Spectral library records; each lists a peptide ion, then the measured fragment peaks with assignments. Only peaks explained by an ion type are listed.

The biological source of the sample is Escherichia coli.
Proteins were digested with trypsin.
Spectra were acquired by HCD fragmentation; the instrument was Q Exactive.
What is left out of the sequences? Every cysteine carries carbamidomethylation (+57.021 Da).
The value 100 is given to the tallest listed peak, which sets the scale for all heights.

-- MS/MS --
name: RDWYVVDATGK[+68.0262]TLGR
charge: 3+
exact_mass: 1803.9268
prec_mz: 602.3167
136.076/32 (imm. Y),158.093/13 (y1-NH3),159.076/9 (int. TG),159.092/11 (imm. W),173.092/29 (int. AT),175.119/53 (y1),232.140/28 (y2),254.150/19 (int. GK[+68.0262]),345.225/17 (y3),355.197/11 (int. TGK[+68.0262])
446.273/54 (y4),621.278/85 (b4),642.395/19 (y5),692.353/43 (a5),699.415/80 (y6),720.346/100 (b5),791.424/11 (a6),800.464/48 (y7),819.415/21 (b6),853.487/12 (y8-H2O)
871.503/25 (y8),934.441/55 (b7),968.520/14 (y9-H2O),986.528/42 (y9),1005.474/12 (b8),1085.593/11 (y10)
Confidence in the match: near certain, 99%

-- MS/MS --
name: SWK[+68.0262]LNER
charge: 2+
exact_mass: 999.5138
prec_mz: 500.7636
112.087/1 (imm. R-NH3),158.093/2 (y1-NH3),159.092/19 (imm. W),175.119/24 (y1),244.093/2 (int. NE),246.124/53 (a2),274.119/14 (b2),282.218/7 (int. K[+68.0262]L-CO),287.134/1 (y2-NH3),304.161/2 (y2)
310.212/2 (int. K[+68.0262]L),364.209/5 (y5++),401.179/8 (y3-NH3),418.205/23 (y3),424.255/2 (int. K[+68.0262]LN),448.732/4 (y6-NH3++),470.240/9 (b3),514.261/2 (y4-NH3),531.289/64 (y4),710.384/4 (y5-NH3)
727.410/100 (y5)
Confidence in the match: near certain, 99%

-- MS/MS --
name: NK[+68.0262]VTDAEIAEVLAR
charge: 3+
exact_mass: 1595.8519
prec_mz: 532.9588
102.055/27 (imm. E),112.087/4 (imm. R-NH3),157.133/7 (int. IA-CO),158.093/9 (y1-NH3),173.092/10 (int. AE-CO),175.119/45 (y1),183.113/4 (int. VT-H2O),185.128/10 (int. IA),187.071/3 (int. DA),201.088/22 (int. AE)
201.122/9 (int. VT),229.129/7 (y2-NH3),246.156/21 (y2),300.154/8 (int. AEV),311.171/51 (b2),342.214/8 (y3-NH3),359.240/29 (y3),410.240/26 (b3),458.309/46 (y4),511.285/4 (b4)
587.352/63 (y5),608.307/4 (b5-H2O),626.316/11 (b5),658.389/100 (y6),679.344/4 (b6-H2O),680.331/7 (b6-NH3),697.353/16 (b6),771.474/16 (y7),808.381/6 (b7-H2O),809.375/10 (b7-NH3)
826.392/28 (b7)
Confidence in the match: near certain, 99%

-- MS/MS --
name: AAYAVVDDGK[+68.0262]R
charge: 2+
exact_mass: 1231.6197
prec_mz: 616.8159
115.087/7 (a2),136.076/100 (imm. Y),143.082/7 (b2),143.118/4 (int. AV-CO),171.113/5 (int. AV),175.119/13 (y1),207.113/12 (int. AY-CO),235.107/21 (int. AY),254.150/3 (int. GK[+68.0262]),306.145/46 (b3)
334.177/6 (int. YAV),377.182/25 (b4),405.213/4 (int. AYAV),428.262/32 (y3),448.258/4 (a5),476.249/5 (b5),543.289/25 (y4),658.316/32 (y5),757.385/63 (y6),856.453/43 (y7)
927.490/30 (y8),1090.550/7 (y9)
Confidence in the match: near certain, 99%

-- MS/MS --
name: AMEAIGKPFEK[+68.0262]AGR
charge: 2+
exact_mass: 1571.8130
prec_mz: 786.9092
102.055/9 (imm. E),104.053/4 (imm. M),120.081/11 (imm. F),158.092/4 (y1-NH3),175.090/24 (a2),175.119/28 (y1),203.085/35 (b2),332.128/33 (b3),403.165/39 (b4),436.736/9 (y7++)
499.297/11 (y4),872.464/100 (y7),1000.558/7 (y8),1057.577/46 (y9),1170.650/7 (y10),1171.655/8 (y10 isotope)
Confidence in the match: very likely, 90%

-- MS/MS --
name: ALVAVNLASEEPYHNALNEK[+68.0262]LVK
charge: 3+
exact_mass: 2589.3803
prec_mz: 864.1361
110.072/22 (imm. H),129.103/25 (y1-H2O),130.087/13 (y1-NH3),136.076/16 (imm. Y),143.118/17 (int. VA-CO),147.113/24 (y1),157.134/64 (a2),171.113/26 (int. VA),185.129/100 (b2),185.165/20 (int. LV-CO)
200.140/12 (int. NL-CO),213.160/11 (int. LV),214.119/12 (int. VN),227.103/12 (int. EP),228.134/19 (int. NL),246.181/17 (y2),284.197/78 (b3),285.157/18 (int. AVN),299.172/12 (int. NLA),355.235/51 (b4)
359.266/11 (y3),398.240/14 (int. AVNL),617.356/9 (y10++),747.409/30 (y12++),798.479/10 (y6),802.924/13 (y13-H2O++),919.970/23 (y15++),955.488/30 (y16++),982.596/10 (y8),1012.034/11 (y17++)
1069.052/22 (y18++),1069.558/32 (y18++ isotope),1096.639/21 (y9),1118.588/18 (y19++),1154.112/12 (y20++),1233.703/9 (y10),1493.816/25 (y12)
Confidence in the match: near certain, 99%